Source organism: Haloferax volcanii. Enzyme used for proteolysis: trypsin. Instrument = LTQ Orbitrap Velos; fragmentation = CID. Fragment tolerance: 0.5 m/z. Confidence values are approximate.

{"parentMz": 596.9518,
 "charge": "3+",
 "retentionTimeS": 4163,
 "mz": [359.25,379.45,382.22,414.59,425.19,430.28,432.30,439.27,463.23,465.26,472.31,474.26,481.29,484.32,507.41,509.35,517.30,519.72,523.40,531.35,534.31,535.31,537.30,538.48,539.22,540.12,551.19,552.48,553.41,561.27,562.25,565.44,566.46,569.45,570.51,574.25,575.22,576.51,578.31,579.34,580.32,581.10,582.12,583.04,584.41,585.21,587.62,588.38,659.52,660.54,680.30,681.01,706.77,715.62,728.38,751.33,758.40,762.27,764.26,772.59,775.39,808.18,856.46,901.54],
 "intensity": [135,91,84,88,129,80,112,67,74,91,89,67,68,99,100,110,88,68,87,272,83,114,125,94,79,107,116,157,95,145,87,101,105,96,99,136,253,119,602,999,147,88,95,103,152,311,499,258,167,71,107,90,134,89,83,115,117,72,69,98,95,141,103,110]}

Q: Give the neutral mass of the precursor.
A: First m/z − 1.00728, then × 3: 1787.834 Da.

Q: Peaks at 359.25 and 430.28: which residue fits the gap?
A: Observed 71.03, residue mass 71.04, matched to alanine (A).

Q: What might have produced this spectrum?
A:
  DVHEFDLSADETAALR | 0.99

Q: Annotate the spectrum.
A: 359.25 -> y3 | 430.28 -> y4 | 472.31 -> b8^2 | 481.29 -> b4 | 531.35 -> y5 | 565.44 -> b10^2 | 680.30 -> b12^2 | 751.33 -> b14^2 | 775.39 -> y7 | 808.18 -> b15^2 | 856.46 -> b7

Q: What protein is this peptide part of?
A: L-lactate dehydrogenase (JK351_05490, A0A8T5CVU0), residues 289 to 304.

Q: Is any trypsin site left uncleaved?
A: Missed cleavages: none.

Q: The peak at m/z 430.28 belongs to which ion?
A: The ion y4 accounts for m/z 430.28: the last 4 residues (AALR), charge 1+.